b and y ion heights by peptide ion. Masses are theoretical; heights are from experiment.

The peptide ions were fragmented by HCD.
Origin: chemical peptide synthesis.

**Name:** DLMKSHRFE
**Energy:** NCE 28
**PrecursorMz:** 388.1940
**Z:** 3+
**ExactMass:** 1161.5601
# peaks
148.060 | 4.6 (y1)
226.119 | 0.3 (y3^2)
229.118 | 7.2 (b2)
294.648 | 3.4 (y4^2)
295.129 | 2.2 (y2)
338.164 | 6.9 (y5^2)
402.212 | 30.2 (y6^2)
434.727 | 1.4 (b7^2)
451.230 | 7.8 (y3)
467.732 | 100.0 (y7^2)
524.274 | 11.5 (y8^2)
588.289 | 14.6 (y4)
675.321 | 57.4 (y5)
803.416 | 9.3 (y6)
934.456 | 0.3 (y7)
$$$$

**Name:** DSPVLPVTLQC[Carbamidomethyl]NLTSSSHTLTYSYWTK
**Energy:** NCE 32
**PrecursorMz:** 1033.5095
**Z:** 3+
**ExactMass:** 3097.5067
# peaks
147.113 | 10.0 (y1)
248.160 | 24.7 (y2)
300.119 | 50.2 (b3)
399.187 | 100.0 (b4)
434.240 | 41.2 (y3)
512.271 | 42.3 (b5)
597.303 | 15.2 (y4)
684.335 | 29.1 (y5)
847.398 | 12.8 (y6)
948.446 | 24.1 (y7)
1024.973 | 17.2 (y17^2)
1089.002 | 19.6 (y18^2)
1145.544 | 11.8 (y19^2)
1162.578 | 11.4 (y9)
1196.068 | 16.0 (y20^2)
1294.129 | 68.5 (y22^2)
1560.733 | 10.6 (y13)
$$$$

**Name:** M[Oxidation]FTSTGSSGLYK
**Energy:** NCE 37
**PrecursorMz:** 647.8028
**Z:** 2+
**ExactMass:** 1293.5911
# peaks
147.113 | 35.3 (y1)
295.111 | 100.0 (b2)
310.176 | 68.5 (y2)
356.187 | 2.9 (y7^2)
396.159 | 20.4 (b3)
423.260 | 14.7 (y3)
480.282 | 29.4 (y4)
567.314 | 24.7 (y5)
654.346 | 17.3 (y6)
711.367 | 47.7 (y7)
812.415 | 32.1 (y8)
899.447 | 49.7 (y9)
1000.495 | 46.3 (y10)
1147.563 | 7.9 (y11)
$$$$

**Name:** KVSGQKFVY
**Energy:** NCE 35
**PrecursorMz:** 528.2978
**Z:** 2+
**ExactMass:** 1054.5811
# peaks
182.081 | 100.0 (y1)
228.171 | 7.8 (b2)
281.150 | 10.7 (y2)
315.203 | 1.4 (b3)
388.227 | 9.9 (b7^2)
464.250 | 1.5 (y8^2)
500.283 | 6.9 (b5)
556.313 | 4.1 (y4)
628.378 | 8.9 (b6)
741.393 | 1.6 (y6)
775.446 | 6.4 (b7)
828.425 | 10.2 (y7)
927.493 | 12.2 (y8)
$$$$

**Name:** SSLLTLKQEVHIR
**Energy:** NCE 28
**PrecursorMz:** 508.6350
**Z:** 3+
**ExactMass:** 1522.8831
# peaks
175.071 | 25.0 (b2)
175.119 | 19.6 (y1)
262.669 | 6.5 (y4^2)
288.155 | 18.2 (b3)
288.203 | 7.8 (y2)
391.219 | 5.8 (y6^2)
401.239 | 7.5 (b4)
425.262 | 19.0 (y3)
436.266 | 5.1 (b8^2)
455.267 | 30.2 (y7^2)
511.809 | 29.3 (y8^2)
524.330 | 6.9 (y4)
562.333 | 90.0 (y9^2)
618.875 | 100.0 (y10^2)
653.373 | 10.8 (y5)
675.417 | 43.6 (y11^2)
718.933 | 11.0 (y12^2)
781.432 | 16.1 (y6)
$$$$